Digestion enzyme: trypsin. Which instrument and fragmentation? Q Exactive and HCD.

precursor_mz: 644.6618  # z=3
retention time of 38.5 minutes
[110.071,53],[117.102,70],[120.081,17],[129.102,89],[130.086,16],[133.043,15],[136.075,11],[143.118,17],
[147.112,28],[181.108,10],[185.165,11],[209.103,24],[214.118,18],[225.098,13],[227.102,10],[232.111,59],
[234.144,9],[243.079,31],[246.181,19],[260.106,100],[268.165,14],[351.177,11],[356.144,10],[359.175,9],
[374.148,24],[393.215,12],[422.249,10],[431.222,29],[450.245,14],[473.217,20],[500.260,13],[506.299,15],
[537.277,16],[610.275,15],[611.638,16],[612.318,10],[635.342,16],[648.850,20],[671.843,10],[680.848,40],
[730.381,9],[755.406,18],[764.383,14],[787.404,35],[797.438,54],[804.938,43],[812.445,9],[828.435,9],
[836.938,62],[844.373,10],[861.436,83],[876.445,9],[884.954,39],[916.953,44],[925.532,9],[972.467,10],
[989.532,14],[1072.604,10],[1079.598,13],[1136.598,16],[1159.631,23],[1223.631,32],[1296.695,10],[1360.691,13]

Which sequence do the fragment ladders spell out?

The precursor at m/z 644.6618 with charge 3+ has a neutral mass of 1930.964 Da.

y ions, from the C-terminus, starting at water plus a proton (19.018):
y1 147.112: +128.094 = K
y2 246.181: +99.069 = V
y3 393.215: +147.034 = M(+15.99)
y4 506.299: +113.084 = L/I
y5 635.342: +129.043 = E
y6 764.383: +129.041 = E
y7 861.436: +97.053 = P
y8 989.532: +128.096 = K
y9 1136.598: +147.066 = F
y10 1223.631: +87.033 = S
y11 1360.691: +137.060 = H
End of the y ladder to MH+: 571.28 = an open gap

Series: b; read from: N-terminus; start: a proton (1.007):
b2 260.106: +259.099 = a gap (could be C(+57.02) + V, or M + Q, in either order)
b3 359.175: +99.069 = V
b4 473.217: +114.042 = N

Given the precursor mass, the b ion at 473.217 and the y ion at 1360.691 break bonds that are 99.07 apart: V

Partial sequence: [259.099 Da]VNVHSFKPEELM[Oxidation]VK. L is written for L/I.

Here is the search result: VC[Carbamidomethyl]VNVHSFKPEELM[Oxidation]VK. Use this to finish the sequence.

Gap 259.099 -> VC[Carbamidomethyl] (259.099)
The whole peptide comes to 1930.964 Da, against 1930.964 measured.

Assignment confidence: 99%
Ions assigned: 147.11 = y1, 246.18 = y2, 393.22 = y3, 506.30 = y4, 635.34 = y5, 764.38 = y6, 861.44 = y7, 431.22 = y7^2, 989.53 = y8, 1136.60 = y9, 1223.63 = y10, 612.32 = y10^2, 1360.69 = y11, 680.85 = y11^2, 730.38 = y12^2, 787.40 = y13^2, 836.94 = y14^2, 916.95 = y15^2, 611.64 = y15^3, 260.11 = b2, 359.18 = b3, 473.22 = b4, 129.10 = y1-H2O, 130.09 = y1-NH3, 797.44 = y7-CH4SO, 925.53 = y8-CH4SO, 1072.60 = y9-CH4SO, 1159.63 = y10-CH4SO, 1296.70 = y11-CH4SO, 648.85 = y11-CH4SO^2, 671.84 = y11-H2O^2, 755.41 = y13-CH4SO^2, 804.94 = y14-CH4SO^2, 884.95 = y15-CH4SO^2, 232.11 = a2, 214.12 = int(VN), 225.10 = int(HS), 227.10 = int(PE), 351.18 = int(NVH), 356.14 = int(PEE), 374.15 = int(C[Carbamidomethyl]VN), 450.25 = int(VNVH), 500.26 = int(HSFK), 110.07 = Imm-H, 120.08 = Imm-F, 133.04 = Imm-C(cam)